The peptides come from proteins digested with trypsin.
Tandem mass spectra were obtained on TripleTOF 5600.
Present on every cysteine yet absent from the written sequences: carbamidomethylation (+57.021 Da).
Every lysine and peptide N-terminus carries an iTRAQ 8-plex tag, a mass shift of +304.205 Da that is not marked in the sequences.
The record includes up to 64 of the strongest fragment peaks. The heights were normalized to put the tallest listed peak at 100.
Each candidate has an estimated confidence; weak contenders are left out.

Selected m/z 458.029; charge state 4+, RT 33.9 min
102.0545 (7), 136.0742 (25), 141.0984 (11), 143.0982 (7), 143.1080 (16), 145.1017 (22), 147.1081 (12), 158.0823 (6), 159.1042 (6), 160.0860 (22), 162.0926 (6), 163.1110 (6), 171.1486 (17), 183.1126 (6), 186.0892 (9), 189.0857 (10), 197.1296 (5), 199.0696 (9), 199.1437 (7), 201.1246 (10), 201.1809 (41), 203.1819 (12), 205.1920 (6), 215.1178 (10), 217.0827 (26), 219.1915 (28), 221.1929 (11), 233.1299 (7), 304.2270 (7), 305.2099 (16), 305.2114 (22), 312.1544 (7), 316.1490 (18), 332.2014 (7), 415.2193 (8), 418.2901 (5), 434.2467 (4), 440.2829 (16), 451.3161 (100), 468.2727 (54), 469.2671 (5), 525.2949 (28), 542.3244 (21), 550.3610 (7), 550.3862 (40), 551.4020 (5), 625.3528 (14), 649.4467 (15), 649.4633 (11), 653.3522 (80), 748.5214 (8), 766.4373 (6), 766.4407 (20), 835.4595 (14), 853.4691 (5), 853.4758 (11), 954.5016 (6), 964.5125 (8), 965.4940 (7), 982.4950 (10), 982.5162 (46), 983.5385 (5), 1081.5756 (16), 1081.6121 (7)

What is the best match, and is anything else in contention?
YGQISEVVVVK 99%

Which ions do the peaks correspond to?
451.32 = y1 | 653.35 = b3 | 468.27 = b1 | 982.52 = b6 | 550.39 = y2 | 525.29 = b2 | 217.08 = internal SE | 136.07 = imm Y | 305.21 = intact tag | 766.44 = b4 | 316.15 = internal SEV | 171.15 = internal VV-CO | 440.28 = a1 | 1081.58 = b7 | 649.45 = y3 | 625.35 = a3 | 835.46 = b5-H2O | 201.12 = internal IS | 189.09 = internal SE-CO | 199.07 = internal SE-H2O | 415.22 = internal SEVV | 964.51 = b6-H2O | 748.52 = y4 | 199.14 = internal VV | 965.49 = b6-NH3 | 102.05 = imm E | 183.11 = internal IS-H2O | 853.47 = b5

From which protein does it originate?
Cold-inducible RNA-binding protein (Cirbp, P60824), residues 29 to 39.

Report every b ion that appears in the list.
b1, b2, b3, b4, b5, b6 and b7.